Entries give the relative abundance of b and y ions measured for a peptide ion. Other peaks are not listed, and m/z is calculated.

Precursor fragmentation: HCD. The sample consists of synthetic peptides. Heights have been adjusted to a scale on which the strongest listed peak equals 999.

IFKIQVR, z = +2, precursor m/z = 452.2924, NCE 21
1. 175.119[70] [y1]
2. 261.160[400] [b2]
3. 274.187[40] [y2]
4. 322.216[999] [y5 2+]
5. 389.255[90] [b3]
6. 395.750[919] [y6 2+]
7. 402.246[240] [y3]
8. 502.339[100] [b4]
9. 515.330[649] [y4]
10. 630.397[10] [b5]
11. 643.425[829] [y5]
12. 729.466[20] [b6]
13. 790.493[140] [y6]

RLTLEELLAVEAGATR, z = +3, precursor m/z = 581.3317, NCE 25
1. 175.119[40] [y1]
2. 276.167[90] [y2]
3. 302.656[30] [y6 2+]
4. 307.187[10] [b5 2+]
5. 347.204[110] [y3]
6. 352.190[160] [y7 2+]
7. 371.708[100] [b6 2+]
8. 387.709[50] [y8 2+]
9. 404.225[849] [y4]
10. 428.250[470] [b7 2+]
11. 444.251[60] [y9 2+]
12. 475.262[779] [y5]
13. 484.324[30] [b4]
14. 484.792[779] [b8 2+]
15. 520.311[869] [b9 2+]
16. 569.845[310] [b10 2+]
17. 604.305[999] [y6]
18. 613.367[50] [b5]
19. 634.366[140] [b11 2+]
20. 669.885[30] [b12 2+]
21. 698.396[10] [b13 2+]
22. 703.373[619] [y7]
23. 742.409[410] [b6]
24. 774.410[579] [y8]
25. 855.493[659] [b7]
26. 887.495[110] [y9]
27. 968.578[260] [b8]
28. 1039.615[430] [b9]
29. 1138.683[60] [b10]

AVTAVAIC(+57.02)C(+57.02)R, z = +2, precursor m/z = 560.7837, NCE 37
1. 171.113[320] [b2]
2. 175.119[180] [y1]
3. 272.160[280] [b3]
4. 335.150[70] [y2]
5. 343.198[180] [b4]
6. 442.266[20] [b5]
7. 495.180[210] [y3]
8. 608.264[360] [y4]
9. 679.301[999] [y5]
10. 778.370[569] [y6]
11. 849.407[340] [y7]
12. 950.455[440] [y8]

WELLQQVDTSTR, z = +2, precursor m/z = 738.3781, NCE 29
1. 175.119[50] [y1]
2. 276.167[30] [y2]
3. 316.129[999] [b2]
4. 363.199[80] [y3]
5. 429.213[509] [b3]
6. 464.246[310] [y4]
7. 467.733[30] [y8 2+]
8. 524.275[30] [y9 2+]
9. 542.297[70] [b4]
10. 579.273[310] [y5]
11. 580.817[30] [y10 2+]
12. 670.356[30] [b5]
13. 678.342[350] [y6]
14. 798.414[30] [b6]
15. 806.400[589] [y7]
16. 897.483[10] [b7]
17. 934.459[809] [y8]
18. 1012.510[30] [b8]
19. 1047.543[589] [y9]
20. 1160.627[569] [y10]
21. 1289.670[130] [y11]

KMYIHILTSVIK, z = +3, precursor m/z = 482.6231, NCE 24
1. 147.113[460] [y1]
2. 260.197[160] [y2]
3. 337.178[559] [b5 2+]
4. 387.260[100] [y7 2+]
5. 393.720[180] [b6 2+]
6. 450.262[100] [b7 2+]
7. 455.790[250] [y8 2+]
8. 512.332[110] [y9 2+]
9. 536.290[200] [b4]
10. 544.302[90] [b9 2+]
11. 547.345[410] [y5]
12. 593.863[390] [y10 2+]
13. 650.378[30] [b11 2+]
14. 659.384[999] [y11 2+]
15. 660.429[889] [y6]
16. 673.349[420] [b5]
17. 773.513[340] [y7]
18. 786.433[30] [b6]
19. 910.572[110] [y8]
20. 1087.597[20] [b9]
21. 1186.665[30] [b10]

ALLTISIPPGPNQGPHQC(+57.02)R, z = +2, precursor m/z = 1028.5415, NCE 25
1. 175.119[20] [y1]
2. 399.260[40] [b4]
3. 512.344[20] [b5]
4. 599.376[70] [b6]
5. 672.815[699] [y12 2+]
6. 712.460[20] [b7]
7. 729.357[20] [y13 2+]
8. 772.873[20] [y14 2+]
9. 829.415[20] [y15 2+]
10. 879.939[20] [y16 2+]
11. 996.443[40] [y8]
12. 1247.570[60] [y11]
13. 1344.623[999] [y12]
14. 1457.707[30] [y13]
15. 1544.739[80] [y14]

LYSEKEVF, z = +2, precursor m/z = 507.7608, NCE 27
1. 166.086[450] [y1]
2. 265.155[40] [y2]
3. 277.155[300] [b2]
4. 394.197[20] [y3]
5. 451.219[40] [y7 2+]
6. 522.292[130] [y4]
7. 621.324[40] [b5]
8. 651.335[60] [y5]
9. 738.367[999] [y6]
10. 750.367[150] [b6]
11. 849.435[220] [b7]
12. 901.430[320] [y7]

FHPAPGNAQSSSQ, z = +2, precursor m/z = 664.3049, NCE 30
1. 147.076[999] [y1]
2. 234.108[999] [y2]
3. 285.135[929] [b2]
4. 321.140[160] [y3]
5. 361.174[30] [b7 2+]
6. 382.187[50] [b3]
7. 396.693[210] [b8 2+]
8. 408.173[200] [y4]
9. 453.224[400] [b4]
10. 460.722[210] [b9 2+]
11. 504.238[170] [b10 2+]
12. 536.231[80] [y5]
13. 550.277[20] [b5]
14. 591.270[30] [b12 2+]
15. 607.268[70] [y6]
16. 721.342[200] [b7]
17. 792.379[370] [b8]
18. 875.385[320] [y9]
19. 920.437[500] [b9]
20. 1007.469[320] [b10]
21. 1043.475[170] [y11]
22. 1094.501[240] [b11]
23. 1181.533[200] [b12]